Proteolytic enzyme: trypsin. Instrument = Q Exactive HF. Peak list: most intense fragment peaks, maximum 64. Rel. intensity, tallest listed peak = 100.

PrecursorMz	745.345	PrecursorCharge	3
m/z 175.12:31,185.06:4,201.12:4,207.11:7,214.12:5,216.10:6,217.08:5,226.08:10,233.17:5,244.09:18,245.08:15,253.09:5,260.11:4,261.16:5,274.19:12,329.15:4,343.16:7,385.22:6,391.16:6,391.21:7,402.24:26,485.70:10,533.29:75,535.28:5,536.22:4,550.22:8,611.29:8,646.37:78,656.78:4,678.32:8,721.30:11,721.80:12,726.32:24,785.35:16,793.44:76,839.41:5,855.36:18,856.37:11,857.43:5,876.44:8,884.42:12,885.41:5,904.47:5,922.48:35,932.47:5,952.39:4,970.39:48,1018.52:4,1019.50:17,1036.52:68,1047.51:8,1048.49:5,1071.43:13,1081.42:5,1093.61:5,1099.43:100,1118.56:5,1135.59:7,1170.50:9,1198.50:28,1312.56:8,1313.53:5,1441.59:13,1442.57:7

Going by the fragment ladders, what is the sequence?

The neutral mass of the precursor (m/z 745.345, 3+) is 2233.013 Da.

y ions read from the C-terminal end; the starting point is water plus a proton (19.018):
y1 175.12: +156.10 = R
y2 274.19: +99.07 = V
y3 402.24: +128.05 = Q
y4 533.29: +131.05 = M
y5 646.37: +113.08 = L/I
y6 793.44: +147.07 = F
y7 922.48: +129.04 = E
y8 1036.52: +114.04 = N
y9 1135.59: +99.07 = V
Delta mass, final y ion to intact peptide (MH+): 1098.43 = an open gap

Beginning at a proton (1.007), read the b ions from the N-terminus:
b? 391.21: +390.20 = an open gap
b? 611.29: +220.08 = a gap (could be G + Y, in either order)
b? 726.32: +115.03 = D
b? 855.36: +129.04 = E
b? 970.39: +115.03 = D
b? 1099.43: +129.04 = E
b? 1198.50: +99.07 = V
b? 1441.59: +243.09 = a gap (could be D + Q, or E + N, or G + W, in either order)

So far the sequence reads [gap 390.20][gap 220.08]DEDEVNEFLMQVR, with masses in place of the unread parts. Leu and Ile weigh the same, so both are written L.

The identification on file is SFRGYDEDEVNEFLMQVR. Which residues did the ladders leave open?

390.20 = SFR (calculated 390.202)
220.08 = GY (calculated 220.085)
The peptide's calculated mass is 2233.011 Da.

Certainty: secure
Annotated peaks: 175.12 [y1], 207.11 [a2], 214.12 [internal VN], 216.10 [internal NE-CO], 217.08 [internal DE-CO], 226.08 [internal NE-H2O], 233.17 [internal FL-CO], 244.09 [internal NE], 245.08 [internal DE], 260.11 [internal MQ], 261.16 [internal FL], 274.19 [y2], 343.16 [internal EVN], 385.22 [y3-NH3], 391.16 [internal NEF], 391.21 [b3], 402.24 [y3], 485.70 [b8++], 533.29 [y4], 550.22 [b9++], 611.29 [b5], 646.37 [y5], 656.78 [b11++], 721.30 [b12++], 721.80 [b12++ isotope], 726.32 [b6], 793.44 [y6], 855.36 [b7], 904.47 [y7-H2O], 922.48 [y7], 952.39 [b8-H2O], 970.39 [b8], 1018.52 [y8-H2O], 1019.50 [y8-NH3], 1036.52 [y8], 1071.43 [a9], 1081.42 [b9-H2O], 1099.43 [b9], 1118.56 [y9-NH3], 1135.59 [y9], 1170.50 [a10], 1198.50 [b10], 1441.59 [b12]